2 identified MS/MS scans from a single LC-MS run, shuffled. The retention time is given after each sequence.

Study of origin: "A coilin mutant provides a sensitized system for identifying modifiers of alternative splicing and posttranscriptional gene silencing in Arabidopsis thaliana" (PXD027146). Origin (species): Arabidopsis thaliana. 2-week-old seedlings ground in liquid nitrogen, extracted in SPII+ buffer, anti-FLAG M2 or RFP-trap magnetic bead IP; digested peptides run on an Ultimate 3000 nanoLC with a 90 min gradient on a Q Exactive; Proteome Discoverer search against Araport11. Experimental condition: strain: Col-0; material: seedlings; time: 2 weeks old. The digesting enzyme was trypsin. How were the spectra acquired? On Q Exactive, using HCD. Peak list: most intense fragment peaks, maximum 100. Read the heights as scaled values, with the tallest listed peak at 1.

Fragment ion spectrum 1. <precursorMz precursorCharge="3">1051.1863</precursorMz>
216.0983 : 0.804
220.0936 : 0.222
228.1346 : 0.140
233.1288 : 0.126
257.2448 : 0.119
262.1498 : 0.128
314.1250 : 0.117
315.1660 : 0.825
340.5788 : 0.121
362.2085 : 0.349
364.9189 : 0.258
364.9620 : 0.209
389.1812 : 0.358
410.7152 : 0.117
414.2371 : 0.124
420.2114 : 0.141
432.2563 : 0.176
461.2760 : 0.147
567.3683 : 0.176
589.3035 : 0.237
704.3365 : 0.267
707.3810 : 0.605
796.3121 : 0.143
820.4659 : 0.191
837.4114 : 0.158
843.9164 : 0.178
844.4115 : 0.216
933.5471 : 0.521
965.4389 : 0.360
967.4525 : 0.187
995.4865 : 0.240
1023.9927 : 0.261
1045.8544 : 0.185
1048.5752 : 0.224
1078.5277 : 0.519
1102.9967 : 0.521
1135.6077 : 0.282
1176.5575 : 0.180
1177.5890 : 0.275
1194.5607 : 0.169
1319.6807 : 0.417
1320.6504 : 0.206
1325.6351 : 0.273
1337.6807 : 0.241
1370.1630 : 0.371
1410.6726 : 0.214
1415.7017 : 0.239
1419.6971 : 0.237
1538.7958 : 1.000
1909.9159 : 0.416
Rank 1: SQVVKEGYTIHGNTGDQW(ox)SDLLGFAVASR (90%)
Ion assignments: b2 = 216.0983 | internal QV = 228.1346 | y2 = 262.1498 | b3 = 315.1660 | b4 = 414.2371 | y4 = 432.2563 | y7 = 707.3810 | y8 = 820.4659 | b16++ = 843.9164 | b16++ M+1 = 844.4115 | y9 = 933.5471 | y19++ = 1023.9927 | y10 = 1048.5752 | y11 = 1135.6077 | y12-H2O = 1319.6807 | y12-NH3 = 1320.6504 | y12 = 1337.6807 | y26-NH3++ = 1410.6726 | y18 = 1909.9159
Retention time: 59.7 min

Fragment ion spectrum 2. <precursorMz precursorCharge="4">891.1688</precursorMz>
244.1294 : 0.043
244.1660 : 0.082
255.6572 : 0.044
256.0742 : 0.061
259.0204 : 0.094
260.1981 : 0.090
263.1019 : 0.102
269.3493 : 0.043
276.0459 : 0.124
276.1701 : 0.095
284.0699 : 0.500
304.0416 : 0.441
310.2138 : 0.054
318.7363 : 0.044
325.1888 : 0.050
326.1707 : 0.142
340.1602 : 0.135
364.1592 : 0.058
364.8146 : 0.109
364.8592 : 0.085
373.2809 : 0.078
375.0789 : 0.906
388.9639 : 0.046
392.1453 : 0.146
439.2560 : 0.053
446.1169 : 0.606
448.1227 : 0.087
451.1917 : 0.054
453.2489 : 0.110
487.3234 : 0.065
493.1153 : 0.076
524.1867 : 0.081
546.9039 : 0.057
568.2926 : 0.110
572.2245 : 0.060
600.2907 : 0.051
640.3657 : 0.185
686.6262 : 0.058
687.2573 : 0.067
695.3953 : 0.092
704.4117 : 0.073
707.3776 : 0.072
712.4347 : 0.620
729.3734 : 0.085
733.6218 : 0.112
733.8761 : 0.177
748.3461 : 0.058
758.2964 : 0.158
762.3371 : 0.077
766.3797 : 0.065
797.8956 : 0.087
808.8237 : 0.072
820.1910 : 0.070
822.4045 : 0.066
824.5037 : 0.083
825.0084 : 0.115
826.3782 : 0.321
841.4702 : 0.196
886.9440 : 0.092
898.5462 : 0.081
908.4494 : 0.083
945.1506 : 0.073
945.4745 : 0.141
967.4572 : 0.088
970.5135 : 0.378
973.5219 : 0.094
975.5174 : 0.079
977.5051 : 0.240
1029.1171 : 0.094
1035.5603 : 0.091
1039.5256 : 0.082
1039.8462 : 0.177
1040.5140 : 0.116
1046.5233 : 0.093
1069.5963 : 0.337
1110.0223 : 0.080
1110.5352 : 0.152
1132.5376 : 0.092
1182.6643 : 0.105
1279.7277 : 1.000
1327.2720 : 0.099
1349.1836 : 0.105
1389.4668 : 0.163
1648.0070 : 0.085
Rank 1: C(pyrocam)C(cam)AAADPHEC(cam)YAKVFDEFKPLVEEPQNLIK (90%)
Ion assignments: y4++ = 244.1660 | y2 = 260.1981 | internal FD = 263.1019 | a2 = 276.0459 | internal FK = 276.1701 | b2 = 304.0416 | internal PLV = 310.2138 | internal PQN = 340.1602 | internal PHE = 364.1592 | y3 = 373.2809 | b3 = 375.0789 | internal FDE = 392.1453 | internal PLVE = 439.2560 | b4 = 446.1169 | internal PQNL = 453.2489 | y4 = 487.3234 | y11++ = 640.3657 | internal PHEC(cam)Y = 687.2573 | y6-NH3 = 695.3953 | y12++ = 704.4117 | y6 = 712.4347 | internal PHEC(cam)YA = 758.2964 | b14++ = 808.8237 | y7 = 841.4702 | y23+++ = 945.1506 | y8 = 970.5135 | y16++ = 973.5219 | y24+++ = 977.5051 | y26+++ = 1039.5256 | y9 = 1069.5963 | y10 = 1182.6643 | y11 = 1279.7277 | b12 = 1389.4668
Retention time: 71.1 min